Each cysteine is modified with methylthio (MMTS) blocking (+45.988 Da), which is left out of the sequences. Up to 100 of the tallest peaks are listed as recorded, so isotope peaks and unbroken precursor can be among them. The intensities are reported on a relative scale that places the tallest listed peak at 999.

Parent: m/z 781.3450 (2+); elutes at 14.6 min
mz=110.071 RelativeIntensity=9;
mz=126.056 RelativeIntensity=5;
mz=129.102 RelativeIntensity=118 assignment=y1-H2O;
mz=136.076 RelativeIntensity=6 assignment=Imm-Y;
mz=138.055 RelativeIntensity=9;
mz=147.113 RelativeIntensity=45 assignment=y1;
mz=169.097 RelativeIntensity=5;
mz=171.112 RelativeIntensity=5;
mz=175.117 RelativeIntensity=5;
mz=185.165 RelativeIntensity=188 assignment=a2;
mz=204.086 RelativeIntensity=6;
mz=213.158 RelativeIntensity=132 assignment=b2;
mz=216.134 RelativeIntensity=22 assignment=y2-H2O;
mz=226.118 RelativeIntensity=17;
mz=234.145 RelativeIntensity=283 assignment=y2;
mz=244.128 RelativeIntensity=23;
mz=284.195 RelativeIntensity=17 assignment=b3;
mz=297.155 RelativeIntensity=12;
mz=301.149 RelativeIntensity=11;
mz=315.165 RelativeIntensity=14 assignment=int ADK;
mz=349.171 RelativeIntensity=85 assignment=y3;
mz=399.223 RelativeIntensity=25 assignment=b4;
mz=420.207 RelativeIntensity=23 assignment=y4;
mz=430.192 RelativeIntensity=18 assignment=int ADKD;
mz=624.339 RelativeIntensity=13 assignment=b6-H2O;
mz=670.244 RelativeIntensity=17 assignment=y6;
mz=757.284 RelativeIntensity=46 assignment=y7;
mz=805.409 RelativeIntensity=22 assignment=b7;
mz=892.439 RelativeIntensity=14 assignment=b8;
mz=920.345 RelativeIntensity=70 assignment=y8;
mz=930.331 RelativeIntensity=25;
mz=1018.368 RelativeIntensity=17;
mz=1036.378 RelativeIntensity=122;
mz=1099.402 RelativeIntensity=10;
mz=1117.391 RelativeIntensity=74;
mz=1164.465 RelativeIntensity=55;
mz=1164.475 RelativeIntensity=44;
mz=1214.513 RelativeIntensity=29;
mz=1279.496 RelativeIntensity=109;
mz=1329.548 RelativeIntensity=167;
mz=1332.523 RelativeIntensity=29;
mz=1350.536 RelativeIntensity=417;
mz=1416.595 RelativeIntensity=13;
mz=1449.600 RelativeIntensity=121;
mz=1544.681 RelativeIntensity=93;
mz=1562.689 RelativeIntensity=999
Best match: IVADKDYSCTAN(deam)SK
Probability correct: 99%
Mods: deamidation on N12; Precursor error: -2.9 ppm; Explained intensity: 32%; Bond coverage: 10 of 13; Residues the ladder does not order: I1-V2, K5-D6, C9-T10

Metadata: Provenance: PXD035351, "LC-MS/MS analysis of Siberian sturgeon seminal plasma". Taxonomy: Acipenser baerii. Experimental condition: material: seminal plasma; treatment: LH-RH injection. Cleavage enzyme: trypsin. Acquisition was done on Orbitrap Exploris 480.